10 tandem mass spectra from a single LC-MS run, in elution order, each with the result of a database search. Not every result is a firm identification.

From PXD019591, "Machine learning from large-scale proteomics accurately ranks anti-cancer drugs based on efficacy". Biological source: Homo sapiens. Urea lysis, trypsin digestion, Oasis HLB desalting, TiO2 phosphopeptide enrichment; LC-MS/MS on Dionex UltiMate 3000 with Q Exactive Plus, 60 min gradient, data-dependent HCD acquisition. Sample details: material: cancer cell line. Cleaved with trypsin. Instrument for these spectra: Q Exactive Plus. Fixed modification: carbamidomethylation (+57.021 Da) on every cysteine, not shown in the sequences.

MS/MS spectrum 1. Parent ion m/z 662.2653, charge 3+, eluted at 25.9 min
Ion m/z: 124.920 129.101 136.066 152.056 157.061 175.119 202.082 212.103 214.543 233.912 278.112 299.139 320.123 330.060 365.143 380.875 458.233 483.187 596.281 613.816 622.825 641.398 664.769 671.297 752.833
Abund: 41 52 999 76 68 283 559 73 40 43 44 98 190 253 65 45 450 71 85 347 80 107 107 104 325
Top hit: SNYYEGPHTSHSS[+79.9663]PADR - leaning, 65%; else SNYYEGPHTSHS[+79.9663]SPADR - doubtful, 15%; else SNYYEGPHTS[+79.9663]HSSPADR - doubtful, 10%
These differ only in where the modification sits.
Peak assignments (first sequence):
- y1, 175.119
- y4, 458.233
- y12++, 664.769
- b2, 202.082
- b3, 365.143

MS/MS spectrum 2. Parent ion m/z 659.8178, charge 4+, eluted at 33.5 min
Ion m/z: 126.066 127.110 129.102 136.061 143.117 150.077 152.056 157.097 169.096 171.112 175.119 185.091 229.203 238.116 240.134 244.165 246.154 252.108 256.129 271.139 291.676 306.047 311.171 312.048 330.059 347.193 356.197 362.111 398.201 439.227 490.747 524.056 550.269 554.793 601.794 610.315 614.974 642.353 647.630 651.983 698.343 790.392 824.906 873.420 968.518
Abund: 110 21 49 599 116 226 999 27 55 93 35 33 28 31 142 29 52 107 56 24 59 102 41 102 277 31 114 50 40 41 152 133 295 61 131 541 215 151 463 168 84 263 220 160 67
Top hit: AVSPAAAQPPS[+79.9663]PSSAEKPGDEPGRPR - leaning, 75%; else AVS[+79.9663]PAAAQPPSPSSAEKPGDEPGRPR - doubtful, 15%
These differ only in where the modification sits.
Peak assignments (first sequence):
- y1, 175.119
- y5++, 291.676
- y6++, 356.197
- y9++, 490.747
- y10++, 554.793
- y13++, 698.343
- y15++, 790.392
- y18+++, 647.630
- b2, 171.112
- y6-H2O++, 347.193
- y11-H2O++, 610.315
- y16-H3PO4++, 824.906
- y17-H3PO4++, 873.420
- b3-H2O, 240.134
- a2, 143.117
- internal SPA-H2O, 238.116
- internal SPA, 256.129
- internal AAQ, 271.139
- internal PAAA, 311.171
- internal PPS[+79.9663], 362.111
- internal KPGD, 398.201
- internal PAAAQ, 439.227

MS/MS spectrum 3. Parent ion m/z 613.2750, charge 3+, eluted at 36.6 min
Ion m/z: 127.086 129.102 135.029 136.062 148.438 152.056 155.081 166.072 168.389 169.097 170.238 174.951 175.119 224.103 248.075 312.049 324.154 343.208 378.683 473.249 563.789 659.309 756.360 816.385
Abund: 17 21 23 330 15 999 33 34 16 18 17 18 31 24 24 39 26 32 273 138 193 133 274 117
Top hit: TPAPPEPGS[+79.9663]PAPGEGPSGR - leaning, 65%; else T[+79.9663]PAPPEPGSPAPGEGPSGR - doubtful, 25%
These differ only in where the modification sits.
Peak assignments (first sequence):
- y1, 175.119
- y5, 473.249
- y7, 659.309
- y8, 756.360
- y8++, 378.683
- b9-H3PO4, 816.385
- internal PPE, 324.154

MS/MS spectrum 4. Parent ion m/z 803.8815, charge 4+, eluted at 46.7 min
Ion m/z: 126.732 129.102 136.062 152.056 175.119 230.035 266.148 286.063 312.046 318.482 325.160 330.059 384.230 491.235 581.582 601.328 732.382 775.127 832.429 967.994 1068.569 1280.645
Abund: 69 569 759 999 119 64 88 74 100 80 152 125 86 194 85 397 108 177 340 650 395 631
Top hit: [-17.0265]-QGRPS[+79.9663]PTS[+79.9663]PVKPSSPASKPDGPAELPLTDR - leaning, 75%; else [-17.0265]-QGRPS[+79.9663]PT[+79.9663]SPVKPSSPASKPDGPAELPLTDR - doubtful, 10%
These differ only in where the modification sits.
Peak assignments (first sequence):
- y1, 175.119
- y5, 601.328
- y10, 1068.569
- y12, 1280.645
- y16++, 832.429
- y19++, 967.994
- b3, 325.160
- b5-H3PO4, 491.235

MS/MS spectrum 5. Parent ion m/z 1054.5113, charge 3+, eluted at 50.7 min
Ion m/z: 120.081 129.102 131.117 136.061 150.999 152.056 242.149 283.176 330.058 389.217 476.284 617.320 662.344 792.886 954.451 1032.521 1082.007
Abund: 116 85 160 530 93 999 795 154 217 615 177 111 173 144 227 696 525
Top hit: IQFVEGPVEPGKPTS[+79.9663]PEHVVYEGETVTR - fairly confident, 85%
Error: +0.1 ppm
Intensity explained: 52%
Peak assignments:
- y4, 476.284
- y6, 662.344
- y8, 954.451
- y19++, 1082.007
- b2, 242.149
- b3, 389.217
- b5, 617.320
- y14-H3PO4++, 792.886
- internal PGK, 283.176
- immonium F, 120.081

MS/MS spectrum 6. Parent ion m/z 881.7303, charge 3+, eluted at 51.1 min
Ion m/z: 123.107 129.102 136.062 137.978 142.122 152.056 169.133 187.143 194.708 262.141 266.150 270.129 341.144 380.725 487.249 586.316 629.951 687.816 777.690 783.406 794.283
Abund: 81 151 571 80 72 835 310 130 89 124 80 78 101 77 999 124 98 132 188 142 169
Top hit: LT[+79.9663]PVSLSNS[+79.9663]PIKGADCQEVPQDK - doubtful, 30%; else LTPVS[+79.9663]LSNS[+79.9663]PIKGADCQEVPQDK - doubtful, 10%; else LTPVSLS[+79.9663]NS[+79.9663]PIKGADCQEVPQDK - doubtful, 10%; else LT[+79.9663]PVSLS[+79.9663]NSPIKGADCQEVPQDK - doubtful, 5%
These differ only in where the modification sits.
Peak assignments (first sequence):
- y2, 262.141
- y4, 487.249
- y5, 586.316
- y12++, 687.816
- y1-H2O, 129.102
- internal PQD, 341.144

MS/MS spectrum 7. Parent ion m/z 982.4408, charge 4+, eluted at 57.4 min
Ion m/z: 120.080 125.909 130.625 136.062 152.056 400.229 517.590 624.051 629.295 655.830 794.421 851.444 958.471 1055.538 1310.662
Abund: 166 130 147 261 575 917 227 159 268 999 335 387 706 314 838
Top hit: AAFGT[+79.9663]QAPDPGSTES[+79.9663]LQEKPMEIAPSAGFGGSLHPGAR - doubtful, 20%; else AAFGT[+79.9663]QAPDPGS[+79.9663]TESLQEKPMEIAPSAGFGGSLHPGAR - doubtful, 20%; else AAFGT[+79.9663]QAPDPGST[+79.9663]ESLQEKPMEIAPSAGFGGSLHPGAR - doubtful, 10%; else AAFGTQAPDPGS[+79.9663]TES[+79.9663]LQEKPMEIAPSAGFGGSLHPGAR - doubtful, 5%
These differ only in where the modification sits.
Peak assignments (first sequence):
- y4, 400.229
- y8, 794.421
- y9, 851.444
- y11, 1055.538
- y14, 1310.662
- y14++, 655.830
- b7-H3PO4, 629.295
- immonium F, 120.080

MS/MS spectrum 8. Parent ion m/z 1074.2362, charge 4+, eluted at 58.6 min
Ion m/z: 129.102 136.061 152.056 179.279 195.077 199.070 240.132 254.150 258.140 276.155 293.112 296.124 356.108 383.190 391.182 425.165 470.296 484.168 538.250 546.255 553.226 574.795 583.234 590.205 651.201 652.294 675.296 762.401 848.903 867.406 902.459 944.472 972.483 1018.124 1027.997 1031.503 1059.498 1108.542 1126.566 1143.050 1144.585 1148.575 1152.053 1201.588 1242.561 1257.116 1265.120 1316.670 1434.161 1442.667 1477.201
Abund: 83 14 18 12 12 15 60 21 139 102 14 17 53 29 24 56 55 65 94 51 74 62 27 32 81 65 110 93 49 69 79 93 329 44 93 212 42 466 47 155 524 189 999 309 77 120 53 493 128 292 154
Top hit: LS[+79.9663]AEYEKVELPS[+79.9663]EEQVSGSQGPSEEKPAPLATEVFDEK - fairly confident, 85%
Error: -0.5 ppm
Intensity explained: 73%
Peak assignments:
- y2, 276.155
- y3, 391.182
- y4, 538.250
- y7, 867.406
- y10, 1148.575
- y10++, 574.795
- y12, 1316.670
- y18++, 972.483
- y21++, 1108.542
- y22++, 1152.053
- y23++, 1201.588
- y28+++, 1018.124
- b10, 1242.561
- y1-H2O, 129.102
- y19-NH3++, 1027.997
- y22-H2O++, 1143.050
- b3-H3PO4, 254.150
- b4-H3PO4, 383.190
- b5-H3PO4, 546.255
- b6-H3PO4, 675.296
- b8-H3PO4, 902.459
- b9-H3PO4, 1031.503
- b10-H3PO4, 1144.585
- internal EY, 293.112
- internal KVEL, 470.296
- internal PS[+79.9663]EEQ, 651.201

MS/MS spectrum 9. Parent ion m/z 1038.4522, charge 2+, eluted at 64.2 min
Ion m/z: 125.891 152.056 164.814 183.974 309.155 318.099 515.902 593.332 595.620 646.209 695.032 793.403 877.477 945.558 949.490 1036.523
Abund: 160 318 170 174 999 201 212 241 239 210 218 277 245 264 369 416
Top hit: ESGVGQT[+79.9663]DWSGVEAGEFLK - doubtful, 35%; else ES[+79.9663]GVGQTDWSGVEAGEFLK - doubtful, 20%
These differ only in where the modification sits.
Peak assignments (first sequence):
- y5, 593.332
- y7, 793.403
- y9, 949.490
- y10, 1036.523

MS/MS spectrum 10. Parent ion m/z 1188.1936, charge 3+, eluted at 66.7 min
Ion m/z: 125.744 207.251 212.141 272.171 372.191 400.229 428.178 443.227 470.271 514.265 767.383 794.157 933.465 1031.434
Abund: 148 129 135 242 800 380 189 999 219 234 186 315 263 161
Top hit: [-17.0265]-QFIAAQNLGPASGHGTPASSPSSSSLPS[+79.9663]PMS[+79.9663]PTPR - doubtful, 25%; else [-17.0265]-QFIAAQNLGPASGHGT[+79.9663]PASSPSSSSLPSPMS[+79.9663]PTPR - doubtful, 15%; else [-17.0265]-QFIAAQNLGPAS[+79.9663]GHGTPASSPSSSSLPSPMS[+79.9663]PTPR - doubtful, 5%
These differ only in where the modification sits.
Peak assignments (first sequence):
- y2, 272.171
- y4, 470.271
- b3, 372.191
- b4, 443.227
- b5, 514.265
- y9-H3PO4, 1031.434